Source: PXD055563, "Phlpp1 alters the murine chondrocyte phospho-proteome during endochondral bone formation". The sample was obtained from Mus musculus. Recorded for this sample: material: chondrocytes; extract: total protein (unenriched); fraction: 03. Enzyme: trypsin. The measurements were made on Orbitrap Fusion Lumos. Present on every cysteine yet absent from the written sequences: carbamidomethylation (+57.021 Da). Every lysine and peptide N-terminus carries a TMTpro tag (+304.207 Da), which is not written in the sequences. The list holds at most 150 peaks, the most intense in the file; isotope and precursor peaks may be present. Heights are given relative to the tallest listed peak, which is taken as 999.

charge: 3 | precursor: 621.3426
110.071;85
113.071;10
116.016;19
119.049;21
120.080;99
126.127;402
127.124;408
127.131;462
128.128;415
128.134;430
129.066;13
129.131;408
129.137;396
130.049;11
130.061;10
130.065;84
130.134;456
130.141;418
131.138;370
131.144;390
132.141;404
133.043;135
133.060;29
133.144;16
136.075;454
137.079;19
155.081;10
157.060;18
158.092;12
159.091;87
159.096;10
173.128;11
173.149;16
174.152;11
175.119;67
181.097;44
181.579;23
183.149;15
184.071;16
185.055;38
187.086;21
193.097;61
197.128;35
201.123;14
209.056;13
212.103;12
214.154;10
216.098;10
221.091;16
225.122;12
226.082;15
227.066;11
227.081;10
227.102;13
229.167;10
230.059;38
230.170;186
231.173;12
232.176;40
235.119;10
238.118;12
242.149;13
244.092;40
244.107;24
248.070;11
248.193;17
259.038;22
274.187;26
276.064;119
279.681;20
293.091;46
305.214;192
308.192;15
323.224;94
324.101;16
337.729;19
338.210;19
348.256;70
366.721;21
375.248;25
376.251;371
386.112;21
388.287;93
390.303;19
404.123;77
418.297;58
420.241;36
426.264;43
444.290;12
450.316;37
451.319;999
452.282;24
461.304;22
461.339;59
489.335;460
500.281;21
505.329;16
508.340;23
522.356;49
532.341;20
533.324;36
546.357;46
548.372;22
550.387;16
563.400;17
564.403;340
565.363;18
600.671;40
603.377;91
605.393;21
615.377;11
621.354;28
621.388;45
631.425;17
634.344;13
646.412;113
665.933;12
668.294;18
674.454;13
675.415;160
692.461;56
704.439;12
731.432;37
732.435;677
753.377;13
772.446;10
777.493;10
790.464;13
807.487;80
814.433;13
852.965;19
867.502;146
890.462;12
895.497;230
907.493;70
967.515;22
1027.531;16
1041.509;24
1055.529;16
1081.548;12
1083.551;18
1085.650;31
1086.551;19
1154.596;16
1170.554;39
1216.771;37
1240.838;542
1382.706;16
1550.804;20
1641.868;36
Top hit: AIWGYCDQLK 0.99
Modified residues: only the fixed ones
Chemical formula: C73[13C]14H134N16[15N]4O22S
Monoisotopic mass: 1861.0053 Da
Precursor mass error: +0.3 ppm
Source protein: Importin-9 (Ipo9, Q91YE6)
Precursor neutral mass: 1861.006 Da
Residues the ladder does not order: none
Assigned peaks:
* 451.319 = y1
* 564.403 = y2
* 692.461 = y3
* 807.487 = y4
* 967.515 = y5
* 376.251 = b1
* 489.335 = b2
* 675.415 = b3
* 732.435 = b4
* 895.497 = b5
* 1055.529 = b6
* 1170.554 = b7
* 674.454 = y3-H2O
* 790.464 = y4-NH3
* 348.256 = a1
* 461.339 = a2
* 704.439 = a4
* 867.502 = a5
* 1027.531 = a6
* 193.097 = GY-CO internal
* 214.154 = QL-CO internal
* 216.098 = DQ-CO internal
* 221.091 = GY internal
* 242.149 = QL internal
* 244.092 = DQ internal
* 244.107 = WG internal
* 248.070 = CD-CO internal
* 276.064 = CD internal
* 324.101 = YC internal
* 404.123 = CDQ internal
* 133.043 = imm C(cam)
* 136.075 = imm Y
* 159.091 = imm W
* 305.214 = cleaved tag
* 126.127 = reporter ion
* 127.124 = reporter ion
* 127.131 = reporter ion
* 128.128 = reporter ion
* 128.134 = reporter ion
* 129.131 = reporter ion
* 129.137 = reporter ion
* 130.134 = reporter ion
* 130.141 = reporter ion
* 131.138 = reporter ion
* 131.144 = reporter ion
* 132.141 = reporter ion
* 133.144 = reporter ion
* 137.079 = imm Y M+1